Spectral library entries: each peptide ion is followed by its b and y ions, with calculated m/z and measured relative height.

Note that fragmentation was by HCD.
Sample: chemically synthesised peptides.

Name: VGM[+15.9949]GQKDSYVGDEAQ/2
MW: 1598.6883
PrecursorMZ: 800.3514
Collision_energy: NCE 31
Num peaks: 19
147.0764 100 y1
218.1135 65 y2
304.1326 5 b3
347.1561 7 y3
489.2126 10 b5
491.7186 5 b9++
519.2045 13 y5
618.2729 18 y6
627.2770 30 b12++
691.7983 12 b13++
727.3168 5 b14++
732.3345 8 b7
819.3665 9 b8
982.4299 26 b9
1081.4983 33 b10
1138.5198 5 b11
1253.5466 10 b12
1382.5892 12 b13
1453.6263 7 b14

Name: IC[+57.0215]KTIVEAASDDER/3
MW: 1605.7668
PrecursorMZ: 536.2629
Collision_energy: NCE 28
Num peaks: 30
175.1190 5 y1
274.1220 12 b2
304.1616 40 y2
311.1274 7 y5++
346.6459 7 y6++
358.2122 4 b6++
382.1645 2 y7++
402.2169 3 b3
419.1885 15 y3
422.7335 8 b7++
446.6858 1 y8++
458.2520 23 b8++
493.7706 4 b9++
503.2646 7 b4
534.2155 29 y4
537.2866 1 b10++
616.3487 10 b5
621.2474 100 y5
667.3333 14 y12++
692.2845 67 y6
715.4171 11 b6
747.3486 30 y13++
763.3217 54 y7
844.4597 8 b7
892.3643 30 y8
915.4968 7 b8
986.5339 2 b9
991.4327 5 y9
1104.5167 2 y10
1205.5645 4 y11

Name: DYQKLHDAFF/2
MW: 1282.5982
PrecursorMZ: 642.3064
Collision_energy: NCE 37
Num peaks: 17
166.0863 51 y1
279.0975 32 b2
313.1547 35 y2
384.1918 3 y3
393.2007 28 b6++
407.1561 18 b3
450.7141 100 b7++
486.2327 9 b8++
535.2511 6 b4
636.2776 17 y5
648.3351 28 b5
749.3617 4 y6
785.3940 11 b6
877.4567 9 y7
900.4210 11 b7
971.4581 11 b8
1118.5265 2 b9

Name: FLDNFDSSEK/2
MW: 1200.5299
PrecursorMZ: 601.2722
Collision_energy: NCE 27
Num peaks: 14
147.1128 2 y1
261.1598 22 b2
276.1554 1 y2
363.1874 3 y3
376.1867 7 b3
450.2195 9 y4
490.2296 2 b4
527.7380 4 y9++
565.2464 11 y5
637.2980 1 b5
712.3148 10 y6
826.3577 18 y7
941.3847 100 y8
1054.4688 15 y9

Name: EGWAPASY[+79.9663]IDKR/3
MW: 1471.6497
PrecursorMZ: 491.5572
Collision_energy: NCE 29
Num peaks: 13
175.1190 5 y1
303.2139 27 y2
373.1506 2 b3
418.2408 1 y3
431.1969 6 y6++
466.7155 10 y7++
515.2419 100 y8++
531.3250 3 y4
550.7604 22 y9++
774.3546 3 y5
861.3866 14 y6
932.4237 11 y7
1029.4764 4 y8

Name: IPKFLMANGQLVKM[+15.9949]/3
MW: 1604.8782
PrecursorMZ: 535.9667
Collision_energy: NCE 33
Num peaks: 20
166.0532 77 y1
211.1441 12 b2
253.6540 6 y4++
294.1482 100 y2
393.2166 62 y3
438.7340 8 y8++
486.3075 20 b4
486.7704 13 b9++
506.3007 61 y4
599.3915 16 b5
634.3593 12 y5
691.3807 23 y6
698.3780 7 y12++
730.4320 19 b6
746.9044 26 y13++
801.4691 23 b7
805.4236 23 y7
876.4608 13 y8
972.5335 9 b9
1100.5922 12 b10

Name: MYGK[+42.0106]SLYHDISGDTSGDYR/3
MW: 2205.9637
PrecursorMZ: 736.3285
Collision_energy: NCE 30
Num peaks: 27
175.1190 6 y1
295.1111 20 b2
338.1823 84 y2
352.1326 6 b3
453.2092 2 y3
510.2307 6 y4
522.2381 6 b4
569.2553 11 b9++
597.2627 13 y5
661.7840 23 y12++
669.3134 1 b11++
698.3104 31 y6
743.3157 8 y13++
799.8577 5 y14++
813.3373 9 y7
843.3737 38 y15++
870.3588 23 y8
928.4265 10 y16++
956.9372 100 y17++
1038.4689 33 y18++
1070.4749 18 y10
1137.5034 5 b9
1185.5018 24 y11
1250.5874 2 b10
1322.5608 15 y12
1485.6240 6 y13
1598.7081 1 y14

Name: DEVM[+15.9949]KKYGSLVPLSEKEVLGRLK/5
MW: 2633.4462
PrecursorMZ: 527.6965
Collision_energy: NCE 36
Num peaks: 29
147.1128 11 y1
245.0768 89 b2
260.1969 4 y2
293.7054 4 y5++
343.2396 4 y6++
344.1452 22 b3
386.8995 4 y10+++
407.7609 5 y7++
416.2980 3 y3
455.7206 2 b7++
456.9452 77 y12+++
471.8084 17 y8++
473.3195 38 y4
484.2313 1 b8++
491.1806 7 b4
527.7473 5 b9++
536.3297 7 y9++
579.8457 68 y10++
584.2894 26 b10++
586.4035 27 y5
633.8235 17 b11++
636.3877 31 y11++
650.6678 1 b17+++
684.9141 100 y12++
734.4483 2 y13++
747.3705 2 b6
814.5145 15 y7
942.6095 5 y8
1158.6841 2 y10